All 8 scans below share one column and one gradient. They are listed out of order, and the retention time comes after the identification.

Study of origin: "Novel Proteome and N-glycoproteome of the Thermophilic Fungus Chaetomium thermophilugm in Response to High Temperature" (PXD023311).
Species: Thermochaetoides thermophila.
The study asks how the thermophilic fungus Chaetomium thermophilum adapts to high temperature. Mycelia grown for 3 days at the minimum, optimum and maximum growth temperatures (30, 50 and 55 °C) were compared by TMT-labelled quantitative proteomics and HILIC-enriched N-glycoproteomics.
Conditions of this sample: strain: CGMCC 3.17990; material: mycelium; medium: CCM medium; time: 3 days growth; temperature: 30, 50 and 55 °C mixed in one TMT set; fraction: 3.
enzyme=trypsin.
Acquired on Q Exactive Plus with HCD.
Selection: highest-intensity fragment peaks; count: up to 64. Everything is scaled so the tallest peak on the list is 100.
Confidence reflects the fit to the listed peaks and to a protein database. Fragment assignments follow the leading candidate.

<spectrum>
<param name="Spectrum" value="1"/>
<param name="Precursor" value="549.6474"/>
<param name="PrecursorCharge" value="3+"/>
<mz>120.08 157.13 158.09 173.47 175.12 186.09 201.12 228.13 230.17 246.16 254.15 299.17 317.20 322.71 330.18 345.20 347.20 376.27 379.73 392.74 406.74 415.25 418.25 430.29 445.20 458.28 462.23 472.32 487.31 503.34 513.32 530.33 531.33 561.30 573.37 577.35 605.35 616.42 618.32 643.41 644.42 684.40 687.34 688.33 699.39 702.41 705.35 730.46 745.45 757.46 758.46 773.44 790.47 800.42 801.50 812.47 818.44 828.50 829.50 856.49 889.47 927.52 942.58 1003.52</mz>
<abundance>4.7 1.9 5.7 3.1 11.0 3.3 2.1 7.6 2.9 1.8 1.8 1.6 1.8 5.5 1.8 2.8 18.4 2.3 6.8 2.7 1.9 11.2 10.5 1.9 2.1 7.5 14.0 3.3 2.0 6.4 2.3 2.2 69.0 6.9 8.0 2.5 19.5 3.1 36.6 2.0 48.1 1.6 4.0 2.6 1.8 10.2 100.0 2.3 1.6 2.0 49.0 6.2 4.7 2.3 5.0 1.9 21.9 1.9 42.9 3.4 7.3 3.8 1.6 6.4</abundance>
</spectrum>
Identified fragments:
y1-NH3: 158.09
y1: 175.12
int. NA: 186.09
int. LS: 201.12
int. IN: 228.13
intact tag: 230.17
y2: 246.16
int. INA: 299.17
b1: 317.20
y3-NH3: 330.18
y3: 347.20
b2: 418.25
y4-NH3: 445.20
y4: 462.23
a3: 503.34
b3-H2O: 513.32
b3: 531.33
y5: 561.30
a4: 616.42
y6: 618.32
b4: 644.42
y7-H2O: 687.34
y7-NH3: 688.33
y7: 705.35
a5: 730.46
b5: 758.46
y8-H2O: 800.42
a6: 801.50
b6-NH3: 812.47
y8: 818.44
b6: 829.50
y9: 889.47
b7: 942.58
y10: 1003.52
First choice: [+229.1629]-STLINALSGVDTAR, probability 0.99
Eluted at 27.6 min

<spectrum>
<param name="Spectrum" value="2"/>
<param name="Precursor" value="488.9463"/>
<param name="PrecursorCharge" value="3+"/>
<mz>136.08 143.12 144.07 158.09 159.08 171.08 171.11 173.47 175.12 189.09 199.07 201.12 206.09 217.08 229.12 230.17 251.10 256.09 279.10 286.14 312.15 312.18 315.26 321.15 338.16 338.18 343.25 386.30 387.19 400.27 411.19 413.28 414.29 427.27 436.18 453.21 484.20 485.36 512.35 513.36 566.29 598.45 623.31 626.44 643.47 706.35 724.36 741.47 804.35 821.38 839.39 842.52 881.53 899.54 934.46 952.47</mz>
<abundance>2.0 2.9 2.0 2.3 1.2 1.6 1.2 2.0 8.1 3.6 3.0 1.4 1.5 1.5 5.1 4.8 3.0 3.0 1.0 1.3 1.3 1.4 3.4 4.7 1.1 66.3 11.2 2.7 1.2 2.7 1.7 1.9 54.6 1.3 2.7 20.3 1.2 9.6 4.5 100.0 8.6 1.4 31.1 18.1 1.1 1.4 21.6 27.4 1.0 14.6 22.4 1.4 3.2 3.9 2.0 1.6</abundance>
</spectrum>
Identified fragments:
imm(Y): 136.08
int. AV-CO: 143.12
y1-NH3: 158.09
int. TG: 159.08
int. AV: 171.11
y1: 175.12
int. DT-CO: 189.09
int. DT-H2O: 199.07
int. ID-CO: 201.12
int. DT: 217.08
int. ID: 229.12
intact tag: 230.17
int. DY-CO: 251.10
int. DY: 279.10
int. GID: 286.14
a1: 315.26
y2-NH3: 321.15
y2: 338.18
b1: 343.25
a2: 386.30
int. IDTG: 387.19
y7-H2O^2+: 411.19
b2: 414.29
y3-NH3: 436.18
y3: 453.21
a3: 485.36
b3: 513.36
y4: 566.29
a4: 598.45
y5: 623.31
b4: 626.44
y6-H2O: 706.35
y6: 724.36
b5: 741.47
y7-H2O: 821.38
y7: 839.39
b6: 842.52
b7-H2O: 881.53
b7: 899.54
y8-H2O: 934.46
y8: 952.47
First choice: [+229.1629]-IAVIDTGIDYR, probability 0.99
Eluted at 25.3 min

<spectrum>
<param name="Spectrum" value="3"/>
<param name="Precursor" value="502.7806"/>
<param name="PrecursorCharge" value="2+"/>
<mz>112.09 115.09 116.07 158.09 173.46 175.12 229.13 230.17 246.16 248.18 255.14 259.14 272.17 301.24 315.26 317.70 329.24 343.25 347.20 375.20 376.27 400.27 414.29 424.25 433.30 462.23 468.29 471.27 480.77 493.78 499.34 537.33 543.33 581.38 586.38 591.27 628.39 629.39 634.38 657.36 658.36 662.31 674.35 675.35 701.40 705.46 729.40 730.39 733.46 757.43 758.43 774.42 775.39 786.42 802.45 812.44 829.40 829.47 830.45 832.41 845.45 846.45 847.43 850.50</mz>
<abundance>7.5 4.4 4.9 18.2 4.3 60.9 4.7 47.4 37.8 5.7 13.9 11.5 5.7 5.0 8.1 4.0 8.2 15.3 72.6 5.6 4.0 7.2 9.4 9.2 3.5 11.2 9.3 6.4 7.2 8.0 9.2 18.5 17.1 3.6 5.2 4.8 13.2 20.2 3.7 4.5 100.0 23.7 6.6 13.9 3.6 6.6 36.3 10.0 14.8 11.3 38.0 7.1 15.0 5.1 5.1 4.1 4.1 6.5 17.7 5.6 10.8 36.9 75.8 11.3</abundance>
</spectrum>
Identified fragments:
imm(R-NH3): 112.09
y1-NH3: 158.09
y1: 175.12
intact tag: 230.17
y2-NH3: 259.14
a1: 315.26
b1: 343.25
y3: 347.20
b2: 414.29
y4: 462.23
prec-H2O^2+: 493.78
b3: 543.33
y5: 591.27
b4: 658.36
y6: 662.31
a5: 701.40
b5: 729.40
a6: 802.45
b6-H2O: 812.44
b6: 830.45
First choice: [+229.1629]-LAEDATR, probability 0.99
Likely co-fragmented peptide: [+229.1629]-VAVEEAR (2+), giving y2 246.16, y3 375.20, b2 400.27, b3 499.34, b4 628.39, y6 674.35, b5 757.43
Eluted at 10.5 min

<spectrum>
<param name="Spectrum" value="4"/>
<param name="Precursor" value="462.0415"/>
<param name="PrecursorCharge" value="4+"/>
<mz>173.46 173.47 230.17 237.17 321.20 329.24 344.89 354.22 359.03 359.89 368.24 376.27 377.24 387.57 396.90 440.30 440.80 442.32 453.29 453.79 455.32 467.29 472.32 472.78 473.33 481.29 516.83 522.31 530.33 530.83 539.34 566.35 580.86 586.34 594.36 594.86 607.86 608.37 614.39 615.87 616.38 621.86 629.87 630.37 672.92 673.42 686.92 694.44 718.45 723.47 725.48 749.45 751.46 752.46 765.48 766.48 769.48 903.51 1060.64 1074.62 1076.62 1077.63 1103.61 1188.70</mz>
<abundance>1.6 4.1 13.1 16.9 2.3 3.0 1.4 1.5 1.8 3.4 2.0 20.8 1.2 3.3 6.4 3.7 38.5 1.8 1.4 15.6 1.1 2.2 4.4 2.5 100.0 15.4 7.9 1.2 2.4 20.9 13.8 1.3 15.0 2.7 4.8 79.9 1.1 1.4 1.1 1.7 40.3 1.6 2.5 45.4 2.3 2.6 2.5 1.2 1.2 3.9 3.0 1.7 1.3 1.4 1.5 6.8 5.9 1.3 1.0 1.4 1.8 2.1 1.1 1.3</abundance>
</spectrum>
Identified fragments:
intact tag: 230.17
y2^2+: 237.17
b6^3+: 321.20
b1: 329.24
b7^3+: 354.22
b4^2+: 368.24
y1: 376.27
b8^3+: 396.90
b2: 442.32
y2-H2O: 455.32
b6-NH3^2+: 472.78
y2: 473.33
b6^2+: 481.29
b7-NH3^2+: 522.31
b7^2+: 530.83
b8-NH3^2+: 586.34
b8^2+: 594.86
b9-NH3^2+: 621.86
b9^2+: 630.37
b10^2+: 686.92
b4-NH3: 718.45
b7: 1060.64
b8: 1188.70
First choice: [+229.1629]-VLHRPEVQALPK[+229.1629], probability 0.99
Eluted at 14.5 min

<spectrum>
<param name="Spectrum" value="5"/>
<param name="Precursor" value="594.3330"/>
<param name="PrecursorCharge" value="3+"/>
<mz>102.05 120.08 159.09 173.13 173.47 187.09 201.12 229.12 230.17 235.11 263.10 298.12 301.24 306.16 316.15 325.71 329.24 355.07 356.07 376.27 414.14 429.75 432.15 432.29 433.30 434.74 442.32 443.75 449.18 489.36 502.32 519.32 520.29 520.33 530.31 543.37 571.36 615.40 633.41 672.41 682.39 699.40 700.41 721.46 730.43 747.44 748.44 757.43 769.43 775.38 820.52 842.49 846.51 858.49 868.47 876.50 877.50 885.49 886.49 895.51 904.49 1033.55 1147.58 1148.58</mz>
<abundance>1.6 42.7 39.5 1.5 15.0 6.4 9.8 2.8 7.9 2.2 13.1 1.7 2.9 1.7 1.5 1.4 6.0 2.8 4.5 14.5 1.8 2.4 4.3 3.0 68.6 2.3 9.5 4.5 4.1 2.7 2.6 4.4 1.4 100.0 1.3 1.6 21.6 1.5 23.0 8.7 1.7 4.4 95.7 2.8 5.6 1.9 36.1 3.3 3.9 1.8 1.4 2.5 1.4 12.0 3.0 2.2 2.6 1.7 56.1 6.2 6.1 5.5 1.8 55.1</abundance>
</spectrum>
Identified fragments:
imm(E): 102.05
imm(F): 120.08
imm(W): 159.09
int. LS-CO: 173.13
int. LS: 201.12
int. DL: 229.12
intact tag: 230.17
int. FD-CO: 235.11
int. FD: 263.10
a1: 301.24
int. DLS: 316.15
b1: 329.24
y1: 376.27
y2: 433.30
b2: 442.32
int. WFD: 449.18
y3-H2O: 502.32
y3: 520.33
a3: 543.37
b3: 571.36
y4-H2O: 615.40
y4: 633.41
a4: 672.41
b4-H2O: 682.39
b4: 700.41
y5-H2O: 730.43
y5: 748.44
a5: 858.49
b5-H2O: 868.47
y6-H2O: 877.50
b5: 886.49
y6: 895.51
b6: 1033.55
b7: 1148.58
First choice: [+229.1629]-VLEEWFDLSGK[+229.1629], probability 0.99
Eluted at 35.1 min

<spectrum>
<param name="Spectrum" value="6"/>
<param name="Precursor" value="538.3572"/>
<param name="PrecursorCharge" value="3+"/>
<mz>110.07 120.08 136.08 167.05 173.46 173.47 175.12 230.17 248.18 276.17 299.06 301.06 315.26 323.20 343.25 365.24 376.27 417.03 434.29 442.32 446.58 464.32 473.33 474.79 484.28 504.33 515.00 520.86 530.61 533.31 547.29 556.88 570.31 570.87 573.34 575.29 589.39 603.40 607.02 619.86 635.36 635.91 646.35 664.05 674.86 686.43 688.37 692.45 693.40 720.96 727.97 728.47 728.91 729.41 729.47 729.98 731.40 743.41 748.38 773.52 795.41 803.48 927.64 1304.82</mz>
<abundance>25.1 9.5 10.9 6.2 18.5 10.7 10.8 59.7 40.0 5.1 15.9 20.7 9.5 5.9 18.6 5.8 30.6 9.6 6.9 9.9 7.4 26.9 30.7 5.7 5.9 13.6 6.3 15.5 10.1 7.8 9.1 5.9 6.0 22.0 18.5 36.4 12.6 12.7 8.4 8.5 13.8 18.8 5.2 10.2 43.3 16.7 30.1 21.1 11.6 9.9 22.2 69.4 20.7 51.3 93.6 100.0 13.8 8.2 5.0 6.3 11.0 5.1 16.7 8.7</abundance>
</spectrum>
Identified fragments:
intact tag: 230.17
a1: 315.26
b1: 343.25
y1: 376.27
y4^2+: 464.32
y2: 473.33
y5^2+: 520.86
b6^2+: 570.87
b3: 573.34
y7^2+: 635.91
b4: 686.43
y4: 927.64
First choice: [+229.1629]-LTELPK[+229.1629]PK[+229.1629], probability 0.99
Eluted at 18.7 min

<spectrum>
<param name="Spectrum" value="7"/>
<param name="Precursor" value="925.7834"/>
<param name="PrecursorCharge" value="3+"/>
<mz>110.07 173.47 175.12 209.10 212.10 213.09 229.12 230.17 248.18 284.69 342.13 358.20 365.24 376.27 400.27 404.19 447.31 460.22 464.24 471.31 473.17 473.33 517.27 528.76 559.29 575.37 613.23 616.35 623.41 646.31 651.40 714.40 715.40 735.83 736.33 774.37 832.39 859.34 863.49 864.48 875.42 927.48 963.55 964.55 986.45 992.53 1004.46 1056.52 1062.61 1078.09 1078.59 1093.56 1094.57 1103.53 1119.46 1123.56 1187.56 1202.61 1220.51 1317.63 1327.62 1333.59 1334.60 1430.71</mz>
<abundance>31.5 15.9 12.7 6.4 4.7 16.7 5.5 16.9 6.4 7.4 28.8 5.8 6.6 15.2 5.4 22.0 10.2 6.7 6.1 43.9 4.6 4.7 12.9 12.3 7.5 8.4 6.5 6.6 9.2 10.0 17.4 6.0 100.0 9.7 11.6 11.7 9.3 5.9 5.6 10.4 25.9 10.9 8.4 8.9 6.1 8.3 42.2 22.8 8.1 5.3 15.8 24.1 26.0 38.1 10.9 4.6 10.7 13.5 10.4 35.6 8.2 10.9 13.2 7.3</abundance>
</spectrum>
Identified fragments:
y1: 175.12
int. PD: 213.09
int. ID: 229.12
intact tag: 230.17
int. PDE: 342.13
b2: 400.27
y4: 404.19
b3: 471.31
int. PDEM: 473.17
y5: 517.27
y6: 646.31
b5-CH4SO: 651.40
b5: 715.40
y7: 774.37
y8: 875.42
b7: 927.48
y9-H2O: 986.45
b8-CH4SO: 992.53
y9: 1004.46
b8: 1056.52
y10: 1103.53
b9-CH4SO: 1123.56
b9: 1187.56
y12: 1317.63
b11-H2O: 1327.62
y13: 1430.71
First choice: [+229.1629]-LGAPM[+15.9949]PDEMGTIDVVETQEIGGDR, probability 0.99
Eluted at 27.7 min

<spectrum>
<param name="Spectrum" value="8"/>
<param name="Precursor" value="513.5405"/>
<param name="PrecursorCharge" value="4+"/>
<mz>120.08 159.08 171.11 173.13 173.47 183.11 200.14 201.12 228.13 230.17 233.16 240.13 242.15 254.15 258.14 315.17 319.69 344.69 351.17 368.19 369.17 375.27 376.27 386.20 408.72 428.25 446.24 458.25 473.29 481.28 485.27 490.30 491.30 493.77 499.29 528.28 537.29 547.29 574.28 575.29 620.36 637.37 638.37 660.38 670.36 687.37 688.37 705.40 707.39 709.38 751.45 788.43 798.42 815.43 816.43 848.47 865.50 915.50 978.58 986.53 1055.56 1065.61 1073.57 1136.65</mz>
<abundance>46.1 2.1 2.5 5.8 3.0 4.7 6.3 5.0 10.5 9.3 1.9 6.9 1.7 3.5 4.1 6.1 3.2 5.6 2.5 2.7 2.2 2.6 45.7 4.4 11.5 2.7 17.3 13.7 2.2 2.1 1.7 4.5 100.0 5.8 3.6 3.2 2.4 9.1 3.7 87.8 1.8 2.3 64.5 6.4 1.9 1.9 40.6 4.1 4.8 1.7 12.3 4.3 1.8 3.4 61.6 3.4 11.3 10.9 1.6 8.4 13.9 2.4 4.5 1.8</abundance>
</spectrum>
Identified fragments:
imm(F): 120.08
int. AS: 159.08
int. VA: 171.11
int. SL-CO: 173.13
int. SL-H2O: 183.11
int. QV-CO: 200.14
int. SL: 201.12
int. QV: 228.13
intact tag: 230.17
int. VAS-H2O: 240.13
int. LQ: 242.15
int. VAS: 258.14
int. SLN: 315.17
y3^2+: 319.69
y1: 376.27
int. QVAS: 386.20
int. SLNL: 428.25
b2: 446.24
y2-H2O: 473.29
y6-NH3^2+: 481.28
y2: 491.30
a3: 547.29
b3: 575.29
y3-H2O: 620.36
y3: 638.37
a4: 660.38
b4-H2O: 670.36
b4: 688.37
y4: 751.45
a5: 788.43
b5-H2O: 798.42
b5: 816.43
y5-NH3: 848.47
y5: 865.50
b6: 915.50
y6: 978.58
b7: 986.53
b8-H2O: 1055.56
y7: 1065.61
b8: 1073.57
y8: 1136.65
First choice: [+229.1629]-TDELQVASLNLFDK[+229.1629], probability 0.99
Eluted at 32.8 min